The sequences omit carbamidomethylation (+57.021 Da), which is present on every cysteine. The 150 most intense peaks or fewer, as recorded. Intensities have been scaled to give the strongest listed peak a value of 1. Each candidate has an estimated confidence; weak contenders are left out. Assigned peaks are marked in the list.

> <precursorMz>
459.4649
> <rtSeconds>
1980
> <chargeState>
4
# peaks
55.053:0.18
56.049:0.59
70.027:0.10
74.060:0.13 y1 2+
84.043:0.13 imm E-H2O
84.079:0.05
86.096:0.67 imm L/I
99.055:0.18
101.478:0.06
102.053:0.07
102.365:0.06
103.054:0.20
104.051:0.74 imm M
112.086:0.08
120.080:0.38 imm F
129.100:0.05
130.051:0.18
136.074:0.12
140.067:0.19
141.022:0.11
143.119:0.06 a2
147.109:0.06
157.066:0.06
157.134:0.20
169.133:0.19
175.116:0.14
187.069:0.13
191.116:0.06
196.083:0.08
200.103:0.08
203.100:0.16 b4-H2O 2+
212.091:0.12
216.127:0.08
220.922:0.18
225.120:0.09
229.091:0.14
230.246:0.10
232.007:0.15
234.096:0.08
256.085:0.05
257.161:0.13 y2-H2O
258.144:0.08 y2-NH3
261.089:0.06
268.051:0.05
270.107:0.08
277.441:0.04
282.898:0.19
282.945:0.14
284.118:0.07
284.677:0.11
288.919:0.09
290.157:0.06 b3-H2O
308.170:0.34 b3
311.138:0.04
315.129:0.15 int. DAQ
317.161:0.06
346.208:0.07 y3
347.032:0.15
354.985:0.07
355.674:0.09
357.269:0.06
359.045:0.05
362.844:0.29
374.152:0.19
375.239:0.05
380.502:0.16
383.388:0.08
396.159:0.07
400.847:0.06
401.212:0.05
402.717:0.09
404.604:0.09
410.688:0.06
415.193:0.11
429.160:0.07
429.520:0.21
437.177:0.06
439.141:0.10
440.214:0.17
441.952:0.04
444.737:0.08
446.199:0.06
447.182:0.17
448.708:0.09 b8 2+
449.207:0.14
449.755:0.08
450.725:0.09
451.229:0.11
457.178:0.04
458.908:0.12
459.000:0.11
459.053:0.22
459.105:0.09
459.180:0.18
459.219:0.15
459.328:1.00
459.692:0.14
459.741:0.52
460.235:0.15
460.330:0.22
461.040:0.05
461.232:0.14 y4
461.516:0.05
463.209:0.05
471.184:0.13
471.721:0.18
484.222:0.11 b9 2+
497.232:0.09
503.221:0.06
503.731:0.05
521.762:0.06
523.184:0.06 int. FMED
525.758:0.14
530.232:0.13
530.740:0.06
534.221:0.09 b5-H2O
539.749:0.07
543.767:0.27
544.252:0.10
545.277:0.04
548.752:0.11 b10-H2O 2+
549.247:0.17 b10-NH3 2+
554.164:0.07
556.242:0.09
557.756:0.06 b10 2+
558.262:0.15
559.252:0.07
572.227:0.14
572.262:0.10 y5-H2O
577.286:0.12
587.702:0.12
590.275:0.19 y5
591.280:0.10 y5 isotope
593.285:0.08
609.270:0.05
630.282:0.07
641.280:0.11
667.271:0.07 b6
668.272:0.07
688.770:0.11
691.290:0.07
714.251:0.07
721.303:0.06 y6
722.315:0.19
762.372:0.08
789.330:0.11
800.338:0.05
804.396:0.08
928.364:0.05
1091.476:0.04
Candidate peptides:
1) LGHDEDKTAFMEDAQK, 99%
Chemical formula: C77H119N21O29S
Calculated mass: 1833.8203 Da
Bond coverage: 9 of 15
Observed mass: 1833.830 Da
Residues the ladder does not order: L1-H3, D4-D6, K7-T8, A14-Q15

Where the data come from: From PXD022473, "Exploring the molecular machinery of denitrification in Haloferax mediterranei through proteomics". Species of origin: Haloferax mediterranei ATCC 33500. Cleavage enzyme: trypsin. Precursor fragmentation: CID.